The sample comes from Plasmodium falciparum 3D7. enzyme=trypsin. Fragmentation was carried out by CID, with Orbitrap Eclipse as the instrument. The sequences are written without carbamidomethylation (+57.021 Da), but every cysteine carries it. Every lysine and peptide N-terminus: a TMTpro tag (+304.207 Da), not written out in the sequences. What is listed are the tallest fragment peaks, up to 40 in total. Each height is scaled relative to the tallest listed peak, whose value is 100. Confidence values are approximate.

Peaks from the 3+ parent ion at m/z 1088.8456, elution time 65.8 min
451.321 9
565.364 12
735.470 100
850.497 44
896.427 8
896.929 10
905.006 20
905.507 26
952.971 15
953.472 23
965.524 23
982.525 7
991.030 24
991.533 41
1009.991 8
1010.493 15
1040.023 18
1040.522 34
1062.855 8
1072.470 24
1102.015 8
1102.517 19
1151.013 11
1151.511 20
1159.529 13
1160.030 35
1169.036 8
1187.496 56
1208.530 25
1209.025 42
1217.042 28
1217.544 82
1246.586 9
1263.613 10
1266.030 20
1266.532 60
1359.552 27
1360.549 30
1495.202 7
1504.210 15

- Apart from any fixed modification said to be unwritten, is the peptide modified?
  Yes, the peptide is modified: phosphorylation on S13.

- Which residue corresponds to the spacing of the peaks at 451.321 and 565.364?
  The interval measures 114.043 and matches asparagine (N), residue mass 114.043.

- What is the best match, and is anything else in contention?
    NYTNCDDGDKINS[+79.9663]DDNGINK, near certain

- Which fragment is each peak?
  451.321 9 y1
565.364 12 y2
735.470 100 y4
850.497 44 none
896.427 8 b10^2+
896.929 10 b10^2+ isotope
905.006 20 none
905.507 26 none
952.971 15 b11^2+
953.472 23 b11^2+ isotope
965.524 23 none
982.525 7 none
991.030 24 none
991.533 41 none
1009.991 8 b12^2+
1010.493 15 b12^2+ isotope
1040.023 18 none
1040.522 34 none
1062.855 8 none
1072.470 24 b6
1102.015 8 b14-H3PO4^2+
1102.517 19 b14-H3PO4^2+ isotope
1151.013 11 b14^2+
1151.511 20 b14^2+ isotope
1159.529 13 b15-H3PO4^2+
1160.030 35 none
1169.036 8 none
1187.496 56 b7
1208.530 25 b15^2+
1209.025 42 b15^2+ isotope
1217.042 28 none
1217.544 82 none
1246.586 9 none
1263.613 10 none
1266.030 20 none
1266.532 60 none
1359.552 27 b9
1360.549 30 b9 isotope
1495.202 7 none
1504.210 15 none

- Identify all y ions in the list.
  y1, y2 and y4.

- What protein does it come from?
  Phosphatidylinositol 3- and 4-kinase, putative (PF3D7_0311300, O77353), residues 803 to 822.